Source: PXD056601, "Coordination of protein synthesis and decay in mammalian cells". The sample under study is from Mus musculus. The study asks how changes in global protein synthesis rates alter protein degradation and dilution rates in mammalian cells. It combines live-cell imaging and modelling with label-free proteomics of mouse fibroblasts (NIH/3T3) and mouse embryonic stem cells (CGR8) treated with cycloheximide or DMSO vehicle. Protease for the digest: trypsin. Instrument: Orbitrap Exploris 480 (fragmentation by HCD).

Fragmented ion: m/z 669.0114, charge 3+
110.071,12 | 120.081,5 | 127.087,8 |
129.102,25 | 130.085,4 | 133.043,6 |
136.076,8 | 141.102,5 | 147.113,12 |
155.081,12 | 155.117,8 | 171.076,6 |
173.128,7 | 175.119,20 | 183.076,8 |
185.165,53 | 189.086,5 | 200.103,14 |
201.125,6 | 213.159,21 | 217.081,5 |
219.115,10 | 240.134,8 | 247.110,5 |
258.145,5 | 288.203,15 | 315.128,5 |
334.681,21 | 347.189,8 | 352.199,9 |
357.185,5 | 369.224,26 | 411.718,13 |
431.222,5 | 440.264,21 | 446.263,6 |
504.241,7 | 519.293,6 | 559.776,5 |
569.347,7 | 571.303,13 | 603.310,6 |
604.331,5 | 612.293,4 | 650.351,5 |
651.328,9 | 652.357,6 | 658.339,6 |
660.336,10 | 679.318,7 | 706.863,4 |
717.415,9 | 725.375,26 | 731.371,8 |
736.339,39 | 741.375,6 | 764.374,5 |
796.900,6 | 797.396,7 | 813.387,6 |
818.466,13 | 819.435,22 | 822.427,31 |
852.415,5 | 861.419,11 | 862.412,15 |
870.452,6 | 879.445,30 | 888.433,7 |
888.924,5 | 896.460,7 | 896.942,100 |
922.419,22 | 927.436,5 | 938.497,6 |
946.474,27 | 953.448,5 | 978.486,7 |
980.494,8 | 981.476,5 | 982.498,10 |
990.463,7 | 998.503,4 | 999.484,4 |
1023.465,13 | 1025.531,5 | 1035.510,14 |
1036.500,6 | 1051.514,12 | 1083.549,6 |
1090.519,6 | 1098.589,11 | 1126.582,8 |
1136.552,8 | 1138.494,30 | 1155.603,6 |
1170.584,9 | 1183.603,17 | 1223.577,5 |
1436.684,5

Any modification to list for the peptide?
No reportable modification.

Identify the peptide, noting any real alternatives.
IVAERPGTNSTGPGPMAPPR
Certainty: 99%
Lower-ranked matches: nothing close

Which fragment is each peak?
int PG-CO: 127.09
int PG: 155.08
int ST-H2O: 171.08
y1+: 175.12
a2+: 185.17
int ST: 189.09
b2+: 213.16
y6++: 334.68
y3-NH3+: 352.20
int AER: 357.19
y3+: 369.22
y8++: 411.72
y4+: 440.26
b5+: 569.35
y5+: 571.30
y6-NH3+: 651.33
b14-H2O++: 660.34
y7+: 725.38
y16++: 796.90
y16++ M+1: 797.40
y8+: 822.43
y17-H2O++: 852.42
y17++: 861.42
y9-NH3+: 862.41
y9+: 879.45
y18-NH3++: 888.43
y18++: 896.94
b9+: 938.50
y19++: 946.47
y10+: 980.49
b10+: 1025.53
a11+: 1098.59
b11+: 1126.58
a12+: 1155.60
b12+: 1183.60
y15+: 1436.68

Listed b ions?
b2, b5, b9, b10, b11 and b12.